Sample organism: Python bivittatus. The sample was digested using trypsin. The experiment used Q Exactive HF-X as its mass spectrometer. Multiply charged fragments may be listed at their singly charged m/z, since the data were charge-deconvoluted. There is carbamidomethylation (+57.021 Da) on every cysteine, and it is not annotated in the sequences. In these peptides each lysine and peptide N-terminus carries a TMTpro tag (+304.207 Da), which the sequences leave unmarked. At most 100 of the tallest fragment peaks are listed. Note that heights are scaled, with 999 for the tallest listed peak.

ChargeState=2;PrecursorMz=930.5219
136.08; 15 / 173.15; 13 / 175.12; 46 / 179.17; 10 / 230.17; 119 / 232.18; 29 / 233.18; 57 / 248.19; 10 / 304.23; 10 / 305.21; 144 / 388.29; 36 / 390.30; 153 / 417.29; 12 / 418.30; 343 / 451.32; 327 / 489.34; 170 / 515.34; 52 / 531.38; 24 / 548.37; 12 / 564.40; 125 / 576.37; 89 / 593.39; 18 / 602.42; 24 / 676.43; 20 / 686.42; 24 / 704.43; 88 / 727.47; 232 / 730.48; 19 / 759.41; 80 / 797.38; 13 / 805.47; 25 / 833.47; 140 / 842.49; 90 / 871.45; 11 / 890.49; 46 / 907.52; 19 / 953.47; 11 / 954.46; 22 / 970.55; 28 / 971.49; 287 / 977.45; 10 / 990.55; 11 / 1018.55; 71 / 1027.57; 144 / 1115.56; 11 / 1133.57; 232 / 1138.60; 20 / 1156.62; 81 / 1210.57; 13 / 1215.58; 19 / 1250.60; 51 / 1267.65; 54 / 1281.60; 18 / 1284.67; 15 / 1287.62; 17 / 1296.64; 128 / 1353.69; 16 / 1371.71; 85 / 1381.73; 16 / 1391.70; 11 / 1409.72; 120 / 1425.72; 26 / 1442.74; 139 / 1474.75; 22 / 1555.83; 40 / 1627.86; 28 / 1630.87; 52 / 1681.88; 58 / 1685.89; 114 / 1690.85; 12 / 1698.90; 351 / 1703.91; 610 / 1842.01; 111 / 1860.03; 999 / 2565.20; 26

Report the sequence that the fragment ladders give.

The precursor sits at m/z 930.5219 with charge 2+, so the neutral mass is 1859.029 Da.

The y series goes from the C-terminus, and its starting value is water plus a proton (19.018):
y1 451.32: +432.30 = K(+304.21)
y2 564.40: +113.08 = L/I
y3 727.47: +163.07 = Y
y4 842.49: +115.02 = D
y5 970.55: +128.06 = Q
y6 1027.57: +57.02 = G
y7 1156.62: +129.05 = E
y8 1284.67: +128.05 = Q
y9 1371.71: +87.04 = S
y10 1442.74: +71.03 = A
From the final y ion to the full peptide (MH+): 417.30 = L/I with the terminal +304.21

b series, read from the N-terminus, beginning at a proton (1.007):
b1 418.30: +417.29 = L/I with the terminal +304.21
b2 489.34: +71.04 = A
b3 576.37: +87.03 = S
b4 704.43: +128.06 = Q
b5 833.47: +129.04 = E
b6 890.49: +57.02 = G
b7 1018.55: +128.06 = Q
b8 1133.57: +115.02 = D
b9 1296.64: +163.07 = Y
b10 1409.72: +113.08 = L/I
From: last b ion; to: whole peptide (MH+ - H2O); difference: 432.31 = K(+304.21)

IASQEGQDYLK is the matched peptide, and its calculated mass is 1859.029 Da. The masses do not tell L from I, so that choice is not read from the ladders.

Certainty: 99%
Fragment annotation: 1860.03 [precursor], 418.30 [b_1], 451.32 [y_1], 727.47 [y_3], 1133.57 [b_8], 489.34 [b_2], 390.30 [a_1], 1027.57 [y_6], 305.21 [tag ion], 833.47 [b_5], 1442.74 [y_10], 1296.64 [b_9], 564.40 [y_2], 1409.72 [b_10], 842.49 [y_4], 576.37 [b_3], 704.43 [b_4], 1371.71 [y_9], 1156.62 [y_7], 1018.55 [b_7], 1267.65 [y_8-17], 890.49 [b_6], 970.55 [y_5], 1425.72 [y_10-17], 805.47 [a_5], 686.42 [b_4-18], 1138.60 [y_7-18], 676.43 [a_4], 1381.73 [a_10], 1353.69 [y_9-18], 1284.67 [y_8], 136.08 [immonium Y], 548.37 [a_3], 1391.70 [b_10-18], 990.55 [a_7], 1115.56 [b_8-18]